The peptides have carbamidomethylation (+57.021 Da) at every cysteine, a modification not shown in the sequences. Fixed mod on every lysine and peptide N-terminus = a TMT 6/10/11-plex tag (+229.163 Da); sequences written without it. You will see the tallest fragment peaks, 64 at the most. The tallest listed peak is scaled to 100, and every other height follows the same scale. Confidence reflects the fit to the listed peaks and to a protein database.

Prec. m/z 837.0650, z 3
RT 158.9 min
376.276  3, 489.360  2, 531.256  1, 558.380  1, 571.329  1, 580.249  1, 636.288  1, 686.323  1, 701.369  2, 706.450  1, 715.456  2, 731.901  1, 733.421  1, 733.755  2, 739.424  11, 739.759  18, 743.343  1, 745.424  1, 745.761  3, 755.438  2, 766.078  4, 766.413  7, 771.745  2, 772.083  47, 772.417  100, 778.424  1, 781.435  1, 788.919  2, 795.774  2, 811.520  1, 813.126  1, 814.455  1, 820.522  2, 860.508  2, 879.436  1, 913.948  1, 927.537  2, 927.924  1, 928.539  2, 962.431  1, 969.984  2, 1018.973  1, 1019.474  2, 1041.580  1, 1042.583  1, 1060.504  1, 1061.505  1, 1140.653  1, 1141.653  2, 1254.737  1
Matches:
- IAGDDLLNVLS[Phospho]S[Phospho]HES[Phospho]LK (85%)
Modified residues: phosphorylation on S11, phosphorylation on S12 and phosphorylation on S15 | Theoretical neutral mass: 2508.1721 Da | Error: +0.4 ppm | Taxon: Plasmodium falciparum
Annotated peaks:
376.276: y1
489.360: y2
962.431: y13(2+)
701.369: b5
814.455: b6
927.537: b7
1041.580: b8
1140.653: b9
558.380: y3-H3PO4
636.288: y8-H3PO4(2+)
1042.583: b8+i

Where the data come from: Source organism: Plasmodium falciparum 3D7. Recorded for this sample: strain: 3D7 DiCre PP7-HA:loxP; material: schizonts (saponin-lysed parasite pellet); medium: RPMI 1640 with Albumax II in human erythrocytes; extract: SMOAC phosphopeptide enrichment, basic reversed-phase fractionation; tmt channels: vehicle (DMSO) vs rapamycin-induced PP7 disruption, 5 each; fraction: fraction 4. Proteins were subjected to digestion with trypsin. Instrument: Orbitrap Eclipse, CID.